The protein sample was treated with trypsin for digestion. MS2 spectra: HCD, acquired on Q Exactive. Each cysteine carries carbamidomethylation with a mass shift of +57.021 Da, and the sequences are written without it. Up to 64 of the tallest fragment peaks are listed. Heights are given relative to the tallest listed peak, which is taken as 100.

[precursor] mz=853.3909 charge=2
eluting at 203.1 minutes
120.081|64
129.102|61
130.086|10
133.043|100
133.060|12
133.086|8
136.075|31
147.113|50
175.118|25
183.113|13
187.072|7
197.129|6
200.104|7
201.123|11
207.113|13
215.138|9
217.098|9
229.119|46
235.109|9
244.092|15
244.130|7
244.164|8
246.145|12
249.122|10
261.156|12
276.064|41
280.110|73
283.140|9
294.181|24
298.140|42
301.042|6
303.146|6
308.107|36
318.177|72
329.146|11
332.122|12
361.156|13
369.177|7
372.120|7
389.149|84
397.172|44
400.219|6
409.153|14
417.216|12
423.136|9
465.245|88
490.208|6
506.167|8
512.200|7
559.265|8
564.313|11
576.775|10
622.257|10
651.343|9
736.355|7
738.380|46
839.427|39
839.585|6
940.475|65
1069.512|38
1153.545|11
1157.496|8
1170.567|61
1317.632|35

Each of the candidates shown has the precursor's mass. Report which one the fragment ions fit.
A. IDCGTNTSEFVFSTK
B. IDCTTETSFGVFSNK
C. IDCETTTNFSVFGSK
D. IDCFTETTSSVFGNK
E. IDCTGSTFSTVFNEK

Best fit: D
Count of matched b and y ions: 4 for A, 6 for B, 4 for C, 14 for D and 4 for E.

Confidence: firm
Fragment ions: 147.113 (y1), 261.156 (y2), 318.177 (y3), 465.245 (y4), 564.313 (y5), 651.343 (y6), 738.380 (y7), 839.427 (y8), 940.475 (y9), 1069.512 (y10), 1170.567 (y11), 1317.632 (y12), 229.119 (b2), 389.149 (b3), 129.102 (y1-H2O), 130.086 (y1-NH3), 244.130 (y2-NH3), 1153.545 (y11-NH3), 576.775 (y11-H2O(2+)), 201.123 (a2), 361.156 (a3), 249.122 (internal FT), 276.064 (internal DC), 280.110 (internal CF-CO), 308.107 (internal CF), 409.153 (internal CFT), 423.136 (internal DCF), 120.081 (immonium F), 133.043 (immonium C(cam))